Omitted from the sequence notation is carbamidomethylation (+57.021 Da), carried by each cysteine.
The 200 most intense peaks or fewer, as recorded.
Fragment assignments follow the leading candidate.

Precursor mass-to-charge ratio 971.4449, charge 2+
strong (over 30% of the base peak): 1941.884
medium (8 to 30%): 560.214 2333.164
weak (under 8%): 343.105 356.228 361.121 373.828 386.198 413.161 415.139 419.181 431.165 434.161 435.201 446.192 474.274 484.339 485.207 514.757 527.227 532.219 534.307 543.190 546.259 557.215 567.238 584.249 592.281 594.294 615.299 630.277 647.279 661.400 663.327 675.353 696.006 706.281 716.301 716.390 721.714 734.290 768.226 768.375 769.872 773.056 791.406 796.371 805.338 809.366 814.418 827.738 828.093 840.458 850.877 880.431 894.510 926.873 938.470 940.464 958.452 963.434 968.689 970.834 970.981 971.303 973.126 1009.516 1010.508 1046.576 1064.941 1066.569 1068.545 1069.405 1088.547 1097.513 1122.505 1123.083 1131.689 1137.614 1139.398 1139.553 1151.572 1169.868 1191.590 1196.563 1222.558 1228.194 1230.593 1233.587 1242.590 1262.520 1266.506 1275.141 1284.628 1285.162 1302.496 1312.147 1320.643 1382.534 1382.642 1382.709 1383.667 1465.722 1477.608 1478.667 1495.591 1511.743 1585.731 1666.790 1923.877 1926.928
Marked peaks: 791.41 = y5; 938.47 = y6 +F; 1009.52 = y7 +A; 1511.74 = y11; 431.17 = b4; 560.21 = b5 +E; 343.11 = b3-NH3; 413.16 = b4-H2O; 543.19 = b5-NH3; 1262.52 = b11-H2O; 1477.61 = b12-NH3; 532.22 = a5; 1941.88 = parent
Suggested sequence: QACAEPFEAFEK(hib)CLR
Probability: 0.40
Other candidates: none

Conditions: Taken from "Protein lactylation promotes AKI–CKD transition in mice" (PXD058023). The sample was prepared from Mus musculus. Kidney tissue ground in liquid nitrogen and lysed in 8 M urea with deacetylase inhibitors (NAM, TSA). Proteins reduced with DTT, alkylated with iodoacetamide and digested with trypsin. Lactyl-lysine peptides enriched, analysed by LC-MS/MS on a timsTOF Pro. The sample: material: kidney. The proteins were cleaved with trypsin. Acquisition instrument: timsTOF Pro. Fragment peaks have been charge-reduced to 1+ wherever their charge could be determined.